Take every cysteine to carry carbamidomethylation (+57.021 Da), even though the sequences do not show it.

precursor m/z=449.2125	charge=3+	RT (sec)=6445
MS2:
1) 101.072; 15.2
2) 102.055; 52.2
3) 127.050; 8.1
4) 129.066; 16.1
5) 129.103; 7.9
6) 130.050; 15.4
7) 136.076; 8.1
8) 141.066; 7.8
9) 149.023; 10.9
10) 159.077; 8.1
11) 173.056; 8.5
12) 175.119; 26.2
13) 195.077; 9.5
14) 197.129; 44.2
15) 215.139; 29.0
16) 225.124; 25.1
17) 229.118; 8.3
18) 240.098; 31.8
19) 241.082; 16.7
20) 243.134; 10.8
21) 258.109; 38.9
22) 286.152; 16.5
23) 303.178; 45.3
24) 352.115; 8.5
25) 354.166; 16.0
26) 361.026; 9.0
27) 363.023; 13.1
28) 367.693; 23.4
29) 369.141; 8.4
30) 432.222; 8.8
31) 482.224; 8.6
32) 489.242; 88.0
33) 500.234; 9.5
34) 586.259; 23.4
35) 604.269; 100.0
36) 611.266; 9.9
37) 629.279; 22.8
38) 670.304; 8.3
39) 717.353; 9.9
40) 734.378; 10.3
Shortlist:
1) ELEQELDGEQR | 99%
Modifications: none
Theoretical neutral mass: 1344.6157 Da
Error: -0.0 ppm
Intensity explained: 72%
Backbone bonds with an ion: 8 of 10
Source protein: BMA-MYO-3 (Bma-myo-3, A0A1P6BIP7)
Location: 1835-1845
Protein's organism: Brugia malayi
Observed mass: 1344.616 Da
Residues the ladder does not order: E1-L2, E3-Q4
Fragment annotation: y5+ at 604.269 | y4+ at 489.242 | a1+ at 102.055 | y2+ at 303.178 | internal-EQ at 258.109 | internal-EQ-H2O at 240.098 | a2+ at 215.139 | y1+ at 175.119 | b2-H2O+ at 225.124 | y5-H2O+ at 586.259 | b5+ at 629.279 | y2-NH3+ at 286.152 | b3-H2O+ at 354.166 | Q immonium at 101.072 | b2+ at 243.134 | y6+ at 717.353 | b5-H2O+ at 611.266 | b4+ at 500.234 | y3+ at 432.222 | b4-H2O+ at 482.224 | internal-DG at 173.056 | internal-LD at 229.118

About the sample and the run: The origin of the sample is Brugia malayi. Experimental condition: material: whole worms; time: adult male; treatment: PNGase F deglycosylation in 18O water; extract: total tryptic peptides (no enrichment). Digested with trypsin. The mass spectrometer used for acquisition was Q Exactive.